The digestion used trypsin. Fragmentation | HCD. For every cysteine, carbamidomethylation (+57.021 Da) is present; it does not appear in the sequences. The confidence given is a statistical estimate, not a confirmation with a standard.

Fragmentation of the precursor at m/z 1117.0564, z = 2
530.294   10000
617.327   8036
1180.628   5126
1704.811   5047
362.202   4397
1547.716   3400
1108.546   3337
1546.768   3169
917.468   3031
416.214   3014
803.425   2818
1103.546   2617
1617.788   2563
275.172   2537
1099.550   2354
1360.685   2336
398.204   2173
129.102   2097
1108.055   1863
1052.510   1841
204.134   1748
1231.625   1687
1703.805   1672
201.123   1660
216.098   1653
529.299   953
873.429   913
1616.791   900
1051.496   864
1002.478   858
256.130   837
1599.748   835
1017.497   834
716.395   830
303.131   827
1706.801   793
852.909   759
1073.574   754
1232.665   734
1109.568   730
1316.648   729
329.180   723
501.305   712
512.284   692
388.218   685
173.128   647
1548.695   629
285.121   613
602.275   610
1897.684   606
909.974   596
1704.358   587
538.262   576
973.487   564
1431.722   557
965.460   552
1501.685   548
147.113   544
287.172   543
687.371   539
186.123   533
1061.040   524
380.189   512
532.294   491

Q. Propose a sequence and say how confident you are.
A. LSSQISAGEEKWNSVSPASAGK
Assignment confidence: 99%
Runners-up: none close

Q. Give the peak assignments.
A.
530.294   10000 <y6>
617.327   8036 <y7>
1180.628   5126 <none>
1704.811   5047 <y17>
362.202   4397 <y4>
1547.716   3400 <none>
1108.546   3337 <prec-17^2+>
1546.768   3169 <none>
917.468   3031 <y10>
416.214   3014 <b4>
803.425   2818 <y9>
1103.546   2617 <y11>
1617.788   2563 <y16>
275.172   2537 <y3>
1099.550   2354 <none>
1360.685   2336 <y13>
398.204   2173 <b4-18>
129.102   2097 <y1-18>
1108.055   1863 <prec-18^2+>
1052.510   1841 <none>
204.134   1748 <y2>
1231.625   1687 <none>
1703.805   1672 <b16>
201.123   1660 <b2>
216.098   1653 <int. SQ>
529.299   953 <b5>
873.429   913 <b9>
1616.791   900 <b15>
1051.496   864 <none>
1002.478   858 <b10>
256.130   837 <int. SPA>
1599.748   835 <b15-17>
1017.497   834 <none>
716.395   830 <y8>
303.131   827 <int. SSQ>
1706.801   793 <none>
852.909   759 <y17^2+>
1073.574   754 <none>
1232.665   734 <none>
1109.568   730 <none>
1316.648   729 <b12>
329.180   723 <int. SQI>
501.305   712 <a5>
512.284   692 <y6-18>
388.218   685 <a4>
173.128   647 <a2>
1548.695   629 <none>
285.121   613 <int. SSQ-18>
602.275   610 <none>
1897.684   606 <none>
909.974   596 <none>
1704.358   587 <none>
538.262   576 <none>
973.487   564 <y19^2+>
1431.722   557 <none>
965.460   552 <none>
1501.685   548 <none>
147.113   544 <y1>
287.172   543 <none>
687.371   539 <b7>
186.123   533 <y2-18>
1061.040   524 <none>
380.189   512 <none>
532.294   491 <none>